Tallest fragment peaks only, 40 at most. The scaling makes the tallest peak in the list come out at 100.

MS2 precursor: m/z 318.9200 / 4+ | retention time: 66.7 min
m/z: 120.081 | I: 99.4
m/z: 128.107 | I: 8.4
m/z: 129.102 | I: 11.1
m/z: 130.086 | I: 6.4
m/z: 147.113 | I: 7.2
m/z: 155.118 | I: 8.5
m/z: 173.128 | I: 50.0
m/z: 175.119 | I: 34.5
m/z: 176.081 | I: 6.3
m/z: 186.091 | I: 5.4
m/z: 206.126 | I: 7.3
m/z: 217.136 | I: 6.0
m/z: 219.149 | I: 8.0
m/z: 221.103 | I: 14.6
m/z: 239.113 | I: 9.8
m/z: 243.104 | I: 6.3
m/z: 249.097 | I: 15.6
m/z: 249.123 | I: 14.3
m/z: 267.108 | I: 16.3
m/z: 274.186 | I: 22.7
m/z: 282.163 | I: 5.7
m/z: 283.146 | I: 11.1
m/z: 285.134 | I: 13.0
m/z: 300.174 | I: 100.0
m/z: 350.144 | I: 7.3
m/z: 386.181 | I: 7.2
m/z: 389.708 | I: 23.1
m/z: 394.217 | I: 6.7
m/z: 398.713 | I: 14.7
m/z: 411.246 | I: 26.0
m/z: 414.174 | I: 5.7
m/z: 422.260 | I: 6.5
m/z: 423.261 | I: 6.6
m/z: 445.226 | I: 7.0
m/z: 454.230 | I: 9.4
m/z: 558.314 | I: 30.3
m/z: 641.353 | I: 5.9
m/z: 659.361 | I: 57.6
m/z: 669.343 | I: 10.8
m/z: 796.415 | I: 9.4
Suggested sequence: TVFEHTFHVR [good, 90%]
Modifications: none
Precursor error: +7.7 ppm
Cleavages seen: 6 of 9
Source protein: Glycine--tRNA ligase (GARS1, P41250)
Location: 587-596
Organism: Homo sapiens
Observed mass: 1271.651 Da
Order not shown by the fragments: T1-E4
Peaks accounted for: 120.08 -> F immonium; 659.36 -> y5; 173.13 -> a2; 175.12 -> y1; 558.31 -> y4; 411.25 -> y3; 389.71 -> y6-H2O(2+); 274.19 -> y2; 267.11 -> internal EH; 249.10 -> internal EH-H2O; 398.71 -> y6(2+); 221.10 -> internal HT-H2O; 249.12 -> internal TF; 285.13 -> internal FH; 239.11 -> internal HT; 796.42 -> y6; 454.23 -> y7-H2O(2+); 206.13 -> y3(2+); 386.18 -> internal HTF; 394.22 -> y3-NH3; 641.35 -> y5-H2O; 414.17 -> internal FEH

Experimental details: Sample organism: Homo sapiens. Sample details: run type: fraction series; strain: HEK293; material: cells; dose: 250 µg peptide; fraction: 06. Dissociation method: HCD.